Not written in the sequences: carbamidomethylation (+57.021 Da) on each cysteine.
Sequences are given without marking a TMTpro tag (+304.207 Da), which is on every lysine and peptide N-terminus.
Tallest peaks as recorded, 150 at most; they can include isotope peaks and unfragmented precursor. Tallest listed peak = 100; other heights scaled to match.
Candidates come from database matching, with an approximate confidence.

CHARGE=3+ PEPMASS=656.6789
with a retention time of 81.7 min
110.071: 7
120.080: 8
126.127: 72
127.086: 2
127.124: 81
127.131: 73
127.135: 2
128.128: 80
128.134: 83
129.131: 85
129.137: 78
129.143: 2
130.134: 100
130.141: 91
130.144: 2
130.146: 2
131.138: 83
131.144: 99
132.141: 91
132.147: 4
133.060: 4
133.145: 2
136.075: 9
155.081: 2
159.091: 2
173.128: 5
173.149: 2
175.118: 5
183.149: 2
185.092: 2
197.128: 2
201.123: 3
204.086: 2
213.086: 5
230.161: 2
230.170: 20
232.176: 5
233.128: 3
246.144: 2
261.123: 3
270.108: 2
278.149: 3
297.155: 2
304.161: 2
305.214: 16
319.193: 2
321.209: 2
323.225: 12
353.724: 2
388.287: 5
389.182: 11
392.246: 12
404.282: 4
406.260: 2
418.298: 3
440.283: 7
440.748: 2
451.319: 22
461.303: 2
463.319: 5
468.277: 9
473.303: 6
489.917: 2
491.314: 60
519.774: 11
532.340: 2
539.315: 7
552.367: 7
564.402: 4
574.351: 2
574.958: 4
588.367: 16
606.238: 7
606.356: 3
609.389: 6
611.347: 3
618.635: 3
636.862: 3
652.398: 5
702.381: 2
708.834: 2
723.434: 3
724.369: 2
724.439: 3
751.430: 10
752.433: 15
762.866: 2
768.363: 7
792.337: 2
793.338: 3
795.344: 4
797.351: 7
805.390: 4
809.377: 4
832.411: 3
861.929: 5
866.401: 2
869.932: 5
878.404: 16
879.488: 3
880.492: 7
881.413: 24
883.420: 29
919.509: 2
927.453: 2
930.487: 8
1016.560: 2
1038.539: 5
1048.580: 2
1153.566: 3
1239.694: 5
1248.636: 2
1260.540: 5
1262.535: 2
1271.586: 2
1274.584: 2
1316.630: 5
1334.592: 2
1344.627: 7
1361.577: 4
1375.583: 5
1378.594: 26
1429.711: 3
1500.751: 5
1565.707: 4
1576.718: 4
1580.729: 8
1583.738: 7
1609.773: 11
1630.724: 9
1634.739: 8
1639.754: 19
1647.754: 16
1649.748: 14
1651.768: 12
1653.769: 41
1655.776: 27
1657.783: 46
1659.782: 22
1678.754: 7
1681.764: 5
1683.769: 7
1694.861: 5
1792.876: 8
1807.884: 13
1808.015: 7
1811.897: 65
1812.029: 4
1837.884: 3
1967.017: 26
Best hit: YALYDATYETK plus a sodium ion in place of a proton (+21.982 Da), site not determined
Assignment confidence: low, 40%
Precursor neutral mass: 1967.015 Da
Peak labels: 451.319 = y1, 552.367 = y2, 1038.539 = y6, 519.774 = y6^2, 1153.566 = y7, 1316.630 = y8, 1429.711 = y9, 1500.751 = y10, 468.277 = b1, 539.315 = b2, 652.398 = b3, 930.487 = b5, 440.283 = a1, 136.075 = imm. Y, 305.214 = cleaved tag, 126.127 = reporter, 127.124 = reporter, 127.131 = reporter, 127.135 = reporter, 128.128 = reporter, 128.134 = reporter, 129.131 = reporter, 129.137 = reporter, 129.143 = reporter, 130.134 = reporter, 130.141 = reporter, 130.144 = reporter, 130.146 = reporter, 131.138 = reporter, 131.144 = reporter, 132.141 = reporter, 132.147 = reporter, 133.145 = reporter

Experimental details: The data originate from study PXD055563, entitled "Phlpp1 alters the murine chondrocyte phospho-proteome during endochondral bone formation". The sample derives from Mus musculus. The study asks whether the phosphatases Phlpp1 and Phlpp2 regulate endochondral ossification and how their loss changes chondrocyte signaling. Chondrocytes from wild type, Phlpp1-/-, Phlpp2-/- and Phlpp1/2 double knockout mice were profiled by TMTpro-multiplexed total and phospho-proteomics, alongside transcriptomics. Experimental condition: material: chondrocytes; extract: total protein (unenriched); fraction: 06. The protein sample was treated with trypsin for digestion. Analysis was carried out on Orbitrap Fusion Lumos.